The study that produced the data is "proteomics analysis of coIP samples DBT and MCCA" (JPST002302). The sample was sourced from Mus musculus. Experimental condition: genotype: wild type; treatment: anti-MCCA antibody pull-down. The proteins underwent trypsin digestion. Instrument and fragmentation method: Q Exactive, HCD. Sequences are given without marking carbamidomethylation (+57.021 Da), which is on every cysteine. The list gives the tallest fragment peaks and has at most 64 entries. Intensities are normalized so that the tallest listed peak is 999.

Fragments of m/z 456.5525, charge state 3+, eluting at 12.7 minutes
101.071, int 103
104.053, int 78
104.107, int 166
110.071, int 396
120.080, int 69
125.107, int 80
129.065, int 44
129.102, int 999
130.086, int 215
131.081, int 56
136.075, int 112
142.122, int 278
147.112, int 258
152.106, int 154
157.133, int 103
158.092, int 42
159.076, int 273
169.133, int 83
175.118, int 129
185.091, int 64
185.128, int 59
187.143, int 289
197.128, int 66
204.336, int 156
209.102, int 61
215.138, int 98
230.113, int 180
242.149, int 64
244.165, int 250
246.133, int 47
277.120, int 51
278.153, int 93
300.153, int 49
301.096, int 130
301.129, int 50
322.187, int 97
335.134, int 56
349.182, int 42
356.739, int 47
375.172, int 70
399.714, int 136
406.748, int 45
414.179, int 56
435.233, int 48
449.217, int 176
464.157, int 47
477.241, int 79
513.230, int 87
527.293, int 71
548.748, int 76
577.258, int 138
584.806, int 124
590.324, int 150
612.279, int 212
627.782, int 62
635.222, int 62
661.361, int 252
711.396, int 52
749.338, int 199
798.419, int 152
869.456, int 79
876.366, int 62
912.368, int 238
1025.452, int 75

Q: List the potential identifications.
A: LTGAIM(+31.99)HYGNMK
Match probability: 90%
Close rivals: nothing close

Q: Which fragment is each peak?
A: 129.102 [y1-H2O], 110.071 [H immonium], 187.143 [a2], 147.112 [y1], 244.165 [a3], 912.368 [y7], 130.086 [y1-NH3], 612.279 [y5], 749.338 [y6], 230.113 [int(TGA)], 449.217 [y4], 577.258 [y10++], 136.075 [Y immonium], 215.138 [b2], 278.153 [y2], 513.230 [y8++], 104.053 [M immonium], 548.748 [y9++], 1025.452 [y8], 375.172 [y6++], 197.128 [b2-H2O], 242.149 [int(GAI)], 627.782 [y11++], 414.179 [int(IM(+31.99)H)], 335.134 [int(YGN)], 464.157 [int(M(+31.99)HY)]

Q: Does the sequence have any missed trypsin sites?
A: The peptide contains none.

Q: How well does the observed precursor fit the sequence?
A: Calculation gives m/z 456.5531, hence an error of -1.2 ppm.